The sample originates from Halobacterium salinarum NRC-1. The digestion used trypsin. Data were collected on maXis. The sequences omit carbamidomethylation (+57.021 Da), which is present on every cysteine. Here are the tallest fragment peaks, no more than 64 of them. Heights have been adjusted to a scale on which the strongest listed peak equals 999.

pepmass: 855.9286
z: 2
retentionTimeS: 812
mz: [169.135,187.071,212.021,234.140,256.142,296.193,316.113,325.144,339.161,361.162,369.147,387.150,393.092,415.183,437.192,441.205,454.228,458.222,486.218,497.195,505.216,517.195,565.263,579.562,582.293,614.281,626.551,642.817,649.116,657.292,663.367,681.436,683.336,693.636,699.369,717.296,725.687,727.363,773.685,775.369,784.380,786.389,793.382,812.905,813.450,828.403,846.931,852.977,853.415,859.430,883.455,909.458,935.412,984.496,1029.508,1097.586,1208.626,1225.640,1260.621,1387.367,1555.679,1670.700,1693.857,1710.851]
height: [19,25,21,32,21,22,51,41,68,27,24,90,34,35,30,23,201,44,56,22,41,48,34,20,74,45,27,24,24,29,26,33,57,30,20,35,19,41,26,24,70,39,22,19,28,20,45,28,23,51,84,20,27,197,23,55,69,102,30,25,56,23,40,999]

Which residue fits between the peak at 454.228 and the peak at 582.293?
The residue matching the gap of 128.065 is glutamine (Q), residue mass 128.059.

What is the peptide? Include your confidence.
AGEEVQLTVTTQYGSK - very high, 99%

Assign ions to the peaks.
316.11: internal GEE; 369.15: b4-H2O; 387.15: b4; 415.18: internal GEEV; 454.23: y4; 458.22: a5; 486.22: b5; 565.26: y5-NH3; 582.29: y5; 614.28: b6; 683.34: y6; 699.37: a7; 727.36: b7; 784.38: y7; 828.40: b8; 846.93: precursor-H2O^2; 883.46: y8; 909.46: b9-H2O; 984.50: y9; 1097.59: y10; 1208.63: y11-NH3; 1225.64: y11; 1710.85: precursor

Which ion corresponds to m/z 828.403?
The ion b8 accounts for m/z 828.403: the first 8 residues (AGEEVQLT), charge 1+.

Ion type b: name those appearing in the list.
b4, b5, b6, b7 and b8.